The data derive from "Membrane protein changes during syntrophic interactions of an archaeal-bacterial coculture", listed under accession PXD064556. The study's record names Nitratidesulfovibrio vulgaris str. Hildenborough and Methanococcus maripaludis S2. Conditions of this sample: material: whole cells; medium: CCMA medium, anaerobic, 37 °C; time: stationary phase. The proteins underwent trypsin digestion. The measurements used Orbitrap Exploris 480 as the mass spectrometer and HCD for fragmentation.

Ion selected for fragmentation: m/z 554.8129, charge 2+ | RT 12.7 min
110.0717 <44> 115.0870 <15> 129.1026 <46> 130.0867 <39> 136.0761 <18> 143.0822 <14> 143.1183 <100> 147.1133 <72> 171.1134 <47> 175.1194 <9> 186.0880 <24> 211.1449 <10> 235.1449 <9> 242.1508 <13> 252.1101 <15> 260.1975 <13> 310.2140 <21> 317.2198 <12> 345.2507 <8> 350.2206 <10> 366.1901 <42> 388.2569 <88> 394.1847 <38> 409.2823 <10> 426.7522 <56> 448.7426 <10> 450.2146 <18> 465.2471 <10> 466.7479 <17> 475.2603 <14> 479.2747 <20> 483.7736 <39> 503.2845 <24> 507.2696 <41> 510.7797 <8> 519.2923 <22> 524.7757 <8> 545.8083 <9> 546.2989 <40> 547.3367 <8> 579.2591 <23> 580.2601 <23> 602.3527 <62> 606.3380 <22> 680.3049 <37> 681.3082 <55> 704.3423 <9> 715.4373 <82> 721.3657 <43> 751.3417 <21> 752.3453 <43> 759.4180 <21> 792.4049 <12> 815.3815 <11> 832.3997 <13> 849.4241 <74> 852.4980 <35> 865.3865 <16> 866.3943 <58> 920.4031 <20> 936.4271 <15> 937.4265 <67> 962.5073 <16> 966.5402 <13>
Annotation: 147.1133 -> y1 +K, 260.1975 -> y2 +I, 317.2198 -> y3 +G, 388.2569 -> y4 +A, 503.2845 -> y5 +D, 602.3527 -> y6 +V, 715.4373 -> y7 +L, 852.4980 -> y8 +H, 426.7522 -> y8^2, 966.5402 -> y9 +N, 483.7736 -> y9^2, 519.2923 -> y10^2 +A, 143.0822 -> b2 +AA, 394.1847 -> b4 +NH, 507.2696 -> b5 +L, 606.3380 -> b6 +V, 721.3657 -> b7 +D, 792.4049 -> b8 +A, 849.4241 -> b9 +G, 962.5073 -> b10 +I, 129.1026 -> y1-H2O, 130.0867 -> y1-NH3, 475.2603 -> y9-NH3^2, 510.7797 -> y10-NH3^2, 704.3423 -> b7-NH3, 832.3997 -> b9-NH3, 115.0870 -> a2, 366.1901 -> a4, 479.2747 -> a5, 545.8083 -> prec-H2O^2, 546.2989 -> prec-NH3^2, 186.0880 -> internal AN, 252.1101 -> internal NH, 350.2206 -> internal HLV, 465.2471 -> internal HLVD, 110.0717 -> imm. H
Proposed peptide: AANHLVDAGIK
Probability: 99%
Modified residues: none; Molecular formula: C48H81N15O15; Monoisotopic mass: 1107.6037 Da; Precursor mass error: +6.8 ppm; Intensity explained: 61%; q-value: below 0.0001; From protein: Redox-sensing transcriptional repressor Rex (rex, Q72DL3); Protein positions: 164-174; Observed mass: 1107.611 Da; Residues the ladder does not order: none
Probable co-eluting peptide: GIANATESGMR, charge 2, m/z 553.77; its peaks: 171.1134 -> b2, 175.1194 -> y1, 242.1508 -> b3, 450.2146 -> y4, 579.2591 -> y5, 680.3049 -> y6, 751.3417 -> y7, 865.3865 -> y8, 936.4271 -> y9